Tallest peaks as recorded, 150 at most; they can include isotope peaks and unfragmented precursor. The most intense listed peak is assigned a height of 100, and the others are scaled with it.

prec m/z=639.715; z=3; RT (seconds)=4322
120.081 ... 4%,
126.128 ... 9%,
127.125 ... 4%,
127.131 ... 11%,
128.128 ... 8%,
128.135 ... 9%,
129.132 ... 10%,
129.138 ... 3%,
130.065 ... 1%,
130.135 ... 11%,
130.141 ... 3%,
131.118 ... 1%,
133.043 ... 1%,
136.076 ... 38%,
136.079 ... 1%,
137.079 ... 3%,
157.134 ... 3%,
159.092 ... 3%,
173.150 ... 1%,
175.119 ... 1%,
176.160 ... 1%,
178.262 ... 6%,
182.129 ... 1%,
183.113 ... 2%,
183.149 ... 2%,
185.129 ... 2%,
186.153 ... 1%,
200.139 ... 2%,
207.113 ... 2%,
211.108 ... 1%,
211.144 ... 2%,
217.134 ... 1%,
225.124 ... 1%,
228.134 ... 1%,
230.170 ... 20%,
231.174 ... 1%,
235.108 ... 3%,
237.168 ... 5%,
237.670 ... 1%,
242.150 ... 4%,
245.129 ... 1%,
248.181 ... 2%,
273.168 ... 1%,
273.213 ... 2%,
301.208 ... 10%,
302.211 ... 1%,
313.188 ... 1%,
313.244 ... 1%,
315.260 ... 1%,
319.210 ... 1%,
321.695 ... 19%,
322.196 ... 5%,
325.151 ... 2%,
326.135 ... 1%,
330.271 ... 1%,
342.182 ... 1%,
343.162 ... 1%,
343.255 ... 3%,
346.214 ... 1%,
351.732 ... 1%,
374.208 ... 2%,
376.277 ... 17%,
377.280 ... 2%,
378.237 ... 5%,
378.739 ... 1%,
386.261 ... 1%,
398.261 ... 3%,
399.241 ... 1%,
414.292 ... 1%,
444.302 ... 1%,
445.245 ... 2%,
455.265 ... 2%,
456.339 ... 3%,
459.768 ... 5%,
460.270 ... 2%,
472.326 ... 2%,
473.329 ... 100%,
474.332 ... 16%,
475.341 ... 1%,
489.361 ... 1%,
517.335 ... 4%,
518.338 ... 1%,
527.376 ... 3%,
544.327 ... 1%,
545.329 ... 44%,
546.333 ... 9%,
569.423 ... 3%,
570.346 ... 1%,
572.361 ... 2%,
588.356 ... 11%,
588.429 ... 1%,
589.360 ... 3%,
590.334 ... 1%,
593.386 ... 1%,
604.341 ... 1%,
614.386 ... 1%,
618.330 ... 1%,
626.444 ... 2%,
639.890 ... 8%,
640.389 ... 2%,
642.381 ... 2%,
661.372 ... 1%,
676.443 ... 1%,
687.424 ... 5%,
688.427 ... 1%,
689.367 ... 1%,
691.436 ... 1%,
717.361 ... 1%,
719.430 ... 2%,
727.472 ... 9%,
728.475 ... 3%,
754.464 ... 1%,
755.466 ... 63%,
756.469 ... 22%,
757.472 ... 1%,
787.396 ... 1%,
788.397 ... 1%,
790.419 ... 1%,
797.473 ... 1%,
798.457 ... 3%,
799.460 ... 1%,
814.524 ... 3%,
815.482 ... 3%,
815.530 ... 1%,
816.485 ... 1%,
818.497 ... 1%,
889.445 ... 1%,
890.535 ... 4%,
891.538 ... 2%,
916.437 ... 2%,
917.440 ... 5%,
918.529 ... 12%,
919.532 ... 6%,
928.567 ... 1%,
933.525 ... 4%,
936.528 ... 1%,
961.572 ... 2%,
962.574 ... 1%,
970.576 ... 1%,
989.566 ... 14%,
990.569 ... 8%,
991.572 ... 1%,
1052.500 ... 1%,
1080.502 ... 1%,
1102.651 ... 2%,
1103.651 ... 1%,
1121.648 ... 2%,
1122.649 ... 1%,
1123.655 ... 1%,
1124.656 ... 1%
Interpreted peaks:
376.277  y1 +K[TMT6plex]
473.329  y2 +P
237.168  y2^2+
588.356  y3 +D
687.424  y4 +V
815.482  y5 +Q
928.567  y6 +L
301.208  b1 +[TMT6plex]-A
398.261  b2 +P
545.329  b3 +F
642.381  b4 +P
755.466  b5 +L
918.529  b6 +Y
989.566  b7 +A
1102.651  b8 +L
570.346  y3-H2O
797.473  y5-H2O
798.457  y5-NH3
399.241  y5-H2O^2+
273.213  a1
517.335  a3
614.386  a4
727.472  a5
890.535  a6
961.572  a7
157.134  internal-AL-CO
183.149  internal-PL-CO
185.129  internal-AL
200.139  internal-QV-CO
207.113  internal-YA-CO
211.144  internal-PL
217.134  internal-PF-CO
228.134  internal-QV
235.108  internal-YA
242.150  internal-LQ
245.129  internal-PF
313.188  internal-ALQ
342.182  internal-PFP
343.162  internal-QVD
374.208  internal-PLY
445.245  internal-PLYA
455.265  internal-PFPL
618.330  internal-PFPLY
689.367  internal-PFPLYA
120.081  imm(F)
136.076  imm(Y)
230.170  whole tag
126.128  reporter
127.125  reporter
127.131  reporter
128.128  reporter
128.135  reporter
129.132  reporter
129.138  reporter
130.135  reporter
130.141  reporter
137.079  imm(Y) isotope
231.174  whole tag isotope
237.670  y2^2+ isotope
302.211  b1 isotope
377.280  y1 isotope
474.332  y2 isotope
518.338  a3 isotope
546.333  b3 isotope
589.360  y3 isotope
688.427  y4 isotope
728.475  a5 isotope
756.469  b5 isotope
757.472  b5 2nd isotope
799.460  y5-NH3 isotope
816.485  y5 isotope
891.538  a6 isotope
919.532  b6 isotope
962.574  a7 isotope
990.569  b7 isotope
991.572  b7 2nd isotope
1103.651  b8 isotope
Likeliest peptide: [TMT6plex]-APFPLYALQVDPK[TMT6plex] 0.99
Molecular formula: C87[13C]8H147N17[15N]2O22
Monoisotopic mass: 1916.1177 Da
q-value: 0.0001
Source protein: Prolactin regulatory element-binding protein (Preb, G3GXS8)
Organism: Cricetulus griseus
Order taken from the database: none

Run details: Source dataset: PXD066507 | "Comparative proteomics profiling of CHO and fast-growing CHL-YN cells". The sample comes from Cricetulus griseus. The sample: tmt channels: CHO-K1-IgG cells, CHL-YN-IgG cells, lung tissue (triplicates); fraction: 24. Digestion: trypsin. Spectra were recorded on Orbitrap Fusion Lumos using HCD fragmentation.